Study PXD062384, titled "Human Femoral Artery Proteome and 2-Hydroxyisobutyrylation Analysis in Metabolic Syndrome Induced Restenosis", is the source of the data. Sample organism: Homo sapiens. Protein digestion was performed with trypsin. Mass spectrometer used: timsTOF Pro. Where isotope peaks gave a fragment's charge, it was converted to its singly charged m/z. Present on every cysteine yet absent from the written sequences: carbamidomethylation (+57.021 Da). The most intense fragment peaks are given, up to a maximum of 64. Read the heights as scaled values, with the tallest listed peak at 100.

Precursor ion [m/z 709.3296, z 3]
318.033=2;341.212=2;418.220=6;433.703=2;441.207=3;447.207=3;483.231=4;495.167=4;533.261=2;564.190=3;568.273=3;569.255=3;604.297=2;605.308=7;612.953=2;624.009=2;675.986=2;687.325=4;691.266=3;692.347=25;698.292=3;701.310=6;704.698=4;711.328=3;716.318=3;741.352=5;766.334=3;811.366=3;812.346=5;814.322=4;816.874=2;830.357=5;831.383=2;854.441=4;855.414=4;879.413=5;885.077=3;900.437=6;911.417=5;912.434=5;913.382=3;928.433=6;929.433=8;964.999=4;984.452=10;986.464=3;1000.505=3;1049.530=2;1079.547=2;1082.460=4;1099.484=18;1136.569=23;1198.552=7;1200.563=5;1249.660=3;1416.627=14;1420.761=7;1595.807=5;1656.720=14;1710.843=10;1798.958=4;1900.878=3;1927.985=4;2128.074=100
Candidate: QVKDN(+0.98)ENVVN(+0.98)EYSSELEK
Estimated probability: 85%
Also possible: none found
Theoretical neutral mass: 2124.9699 Da | Error: -1.4 ppm | Intensity explained: 28% | Backbone bonds with an ion: 6 of 17 | Protein match: Fibrinogen beta chain (FGB, P02675) | Protein positions: 161-178 | Observed mass: 2124.967 Da | Order not shown by the fragments: Q1-V8, S14-K18
Peak annotations: b5-H2O (568.27) | b5-NH3 (569.26) | y5 (605.31) | y6 (692.35) | b6-NH3 (698.29) | b7-H2O (811.37) | b7-NH3 (812.35) | y7 (855.41) | b8-NH3 (911.42) | b8 (928.43) | y8 (984.45) | y9-NH3 (1082.46) | y9 (1099.48) | y10 (1198.55) | b12-H2O (1416.63)